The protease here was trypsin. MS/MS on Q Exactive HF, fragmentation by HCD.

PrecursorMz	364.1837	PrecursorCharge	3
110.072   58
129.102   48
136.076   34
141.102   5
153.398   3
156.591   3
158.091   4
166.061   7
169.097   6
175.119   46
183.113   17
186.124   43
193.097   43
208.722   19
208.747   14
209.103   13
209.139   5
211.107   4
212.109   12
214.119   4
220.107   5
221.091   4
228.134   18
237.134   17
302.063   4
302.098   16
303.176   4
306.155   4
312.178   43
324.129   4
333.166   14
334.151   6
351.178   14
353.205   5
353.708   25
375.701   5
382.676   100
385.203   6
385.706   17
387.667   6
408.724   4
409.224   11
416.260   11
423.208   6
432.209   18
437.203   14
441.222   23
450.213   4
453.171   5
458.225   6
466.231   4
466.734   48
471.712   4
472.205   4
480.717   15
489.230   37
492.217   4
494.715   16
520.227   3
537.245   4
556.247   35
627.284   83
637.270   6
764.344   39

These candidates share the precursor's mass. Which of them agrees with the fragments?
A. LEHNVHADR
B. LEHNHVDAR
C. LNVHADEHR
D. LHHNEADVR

Option C.

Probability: 99%
Matched peaks: 175.119 is y1 | 312.178 is y2 | 156.591 is y2++ | 441.222 is y3 | 556.247 is y4 | 627.284 is y5 | 764.344 is y6 | 382.676 is y6++ | 432.209 is y7++ | 489.230 is y8++ | 228.134 is b2 | 158.091 is y1-NH3 | 423.208 is y3-H2O | 212.109 is y3-H2O++ | 480.717 is y8-NH3++ | 211.107 is b2-NH3 | 186.124 is internal-NV-CO | 209.103 is internal-HA | 209.139 is internal-VH-CO | 214.119 is internal-NV | 237.134 is internal-VH | 324.129 is internal-HAD | 351.178 is internal-NVH | 453.171 is internal-HADE | 110.072 is immonium H